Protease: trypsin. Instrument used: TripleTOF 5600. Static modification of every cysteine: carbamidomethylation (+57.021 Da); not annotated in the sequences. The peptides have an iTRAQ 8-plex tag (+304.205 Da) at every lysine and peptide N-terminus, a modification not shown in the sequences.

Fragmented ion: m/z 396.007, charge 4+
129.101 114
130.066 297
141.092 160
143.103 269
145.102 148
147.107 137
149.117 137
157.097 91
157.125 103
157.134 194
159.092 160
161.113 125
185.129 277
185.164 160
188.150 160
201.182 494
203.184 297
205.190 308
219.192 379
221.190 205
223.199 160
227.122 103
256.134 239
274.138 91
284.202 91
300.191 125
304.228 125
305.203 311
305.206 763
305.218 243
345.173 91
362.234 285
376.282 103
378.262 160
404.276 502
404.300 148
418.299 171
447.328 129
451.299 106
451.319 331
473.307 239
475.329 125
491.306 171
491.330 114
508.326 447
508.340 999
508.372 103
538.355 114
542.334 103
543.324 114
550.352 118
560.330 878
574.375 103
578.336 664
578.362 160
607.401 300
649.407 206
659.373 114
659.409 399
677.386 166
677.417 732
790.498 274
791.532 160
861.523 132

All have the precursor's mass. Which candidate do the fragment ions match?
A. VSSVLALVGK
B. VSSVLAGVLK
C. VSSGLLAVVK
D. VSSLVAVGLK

The answer is A. Per candidate, the matched b and y ions number 10 for A, 8 for B, 5 for C and 7 for D.

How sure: confident
Identified fragments: 274.138 int SSV | 300.191 int SVL | 376.282 a1 | 404.276 b1 | 451.319 y1 | 473.307 b2-H2O | 491.306 b2 | 508.340 y2 | 550.352 a3 | 560.330 b3-H2O | 578.336 b3 | 607.401 y3 | 659.409 b4-H2O | 677.417 b4 | 790.498 b5 | 791.532 y5 | 861.523 b6